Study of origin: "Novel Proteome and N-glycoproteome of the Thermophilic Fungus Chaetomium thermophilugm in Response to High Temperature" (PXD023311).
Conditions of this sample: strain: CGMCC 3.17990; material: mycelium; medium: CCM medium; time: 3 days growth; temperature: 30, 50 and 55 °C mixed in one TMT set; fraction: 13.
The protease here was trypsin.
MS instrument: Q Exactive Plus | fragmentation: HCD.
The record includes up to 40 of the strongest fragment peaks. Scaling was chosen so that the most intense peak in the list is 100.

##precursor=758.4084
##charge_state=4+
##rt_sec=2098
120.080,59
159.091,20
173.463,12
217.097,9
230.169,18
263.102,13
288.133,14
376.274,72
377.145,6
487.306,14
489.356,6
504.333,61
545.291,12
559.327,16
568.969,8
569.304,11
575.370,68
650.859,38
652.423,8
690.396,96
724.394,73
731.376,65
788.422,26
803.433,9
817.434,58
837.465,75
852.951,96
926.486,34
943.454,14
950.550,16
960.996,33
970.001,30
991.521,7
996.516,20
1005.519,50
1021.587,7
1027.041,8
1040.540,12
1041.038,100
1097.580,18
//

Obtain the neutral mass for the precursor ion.
3029.604 Da, calculated as (m/z − 1.00728) × 4.

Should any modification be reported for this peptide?
Yes. Mods: a TMT 6/10/11-plex tag on the N-terminus, a TMT 6/10/11-plex tag on K8 and a TMT 6/10/11-plex tag on K21.

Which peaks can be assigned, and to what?
376.274 → y1
504.333 → y2
575.370 → y3
690.396 → y4
837.465 → y5
950.550 → y6
1021.587 → y7
559.327 → b3
731.376 → b5
943.454 → b7
650.859 → b8^2+
724.394 → b9^2+
817.434 → b10^2+
852.951 → b11^2+
926.486 → b12^2+
970.001 → b13^2+
1005.519 → b14^2+
1041.038 → b15^2+
1097.580 → b16^2+
487.306 → y2-NH3
960.996 → b13-H2O^2+
996.516 → b14-H2O^2+
263.102 → FD internal
120.080 → immonium F
159.091 → immonium W
230.169 → intact tag

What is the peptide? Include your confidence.
(+229.16)-LTDGDPDK(+229.16)FWAFSAALFDAQK(+229.16) (prob. 99%)

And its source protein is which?
Thioredoxin-like fold domain-containing protein (CTHT_0055090, G0SBX0, Chaetomium thermophilum), residues 103 to 123.

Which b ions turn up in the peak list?
b3, b5, b7, b8, b9, b10, b11, b12, b13, b14, b15 and b16.

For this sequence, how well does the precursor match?
That is an error of -2.0 ppm, since the calculated m/z is 758.4100.

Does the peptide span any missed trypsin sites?
n = 1; after K8.